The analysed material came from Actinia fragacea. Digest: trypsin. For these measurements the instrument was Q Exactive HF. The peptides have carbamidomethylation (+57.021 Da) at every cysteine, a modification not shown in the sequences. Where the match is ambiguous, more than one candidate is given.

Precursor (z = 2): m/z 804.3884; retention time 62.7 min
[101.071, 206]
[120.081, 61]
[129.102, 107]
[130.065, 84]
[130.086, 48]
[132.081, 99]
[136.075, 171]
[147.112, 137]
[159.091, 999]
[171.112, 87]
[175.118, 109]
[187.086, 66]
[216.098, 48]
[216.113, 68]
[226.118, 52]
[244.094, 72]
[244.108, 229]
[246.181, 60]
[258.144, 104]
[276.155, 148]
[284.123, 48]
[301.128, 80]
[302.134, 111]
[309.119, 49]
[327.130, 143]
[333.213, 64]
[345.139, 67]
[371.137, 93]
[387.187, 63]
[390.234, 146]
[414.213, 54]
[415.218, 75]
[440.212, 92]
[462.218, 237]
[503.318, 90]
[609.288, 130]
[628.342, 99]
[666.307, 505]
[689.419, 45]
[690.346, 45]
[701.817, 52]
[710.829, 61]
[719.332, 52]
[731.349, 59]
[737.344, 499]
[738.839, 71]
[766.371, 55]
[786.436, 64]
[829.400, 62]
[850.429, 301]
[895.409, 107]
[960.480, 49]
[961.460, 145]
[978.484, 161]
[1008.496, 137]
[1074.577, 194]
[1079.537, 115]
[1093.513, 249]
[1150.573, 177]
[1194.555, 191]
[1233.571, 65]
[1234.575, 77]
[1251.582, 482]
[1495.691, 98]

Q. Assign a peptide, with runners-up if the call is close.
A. IGWGTDQLAGFGEEK
How sure: confident

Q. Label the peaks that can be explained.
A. {"imm Q": 101.071, "imm F": 120.081, "y1-H2O": 129.102, "y1-NH3": 130.086, "y1": 147.112, "imm W": 159.091, "b2": 171.112, "int(DQ-CO)": 216.098, "int(GW-CO)": 216.113, "int(DQ)": 244.094, "int(GW)": 244.108, "y2-H2O": 258.144, "y2": 276.155, "int(GWG)": 301.128, "int(TDQ-H2O)": 327.130, "int(TDQ)": 345.139, "y3-H2O": 387.187, "b4": 414.213, "y4": 462.218, "y5": 609.288, "y6": 666.307, "y13²⁺": 719.332, "y7": 737.344, "y14-H2O²⁺": 738.839, "y8": 850.429, "y9-H2O": 960.480, "y9-NH3": 961.460, "y9": 978.484, "y10": 1093.513, "y11": 1194.555, "y12-H2O": 1233.571, "y12-H2O 13C": 1234.575, "y12": 1251.582}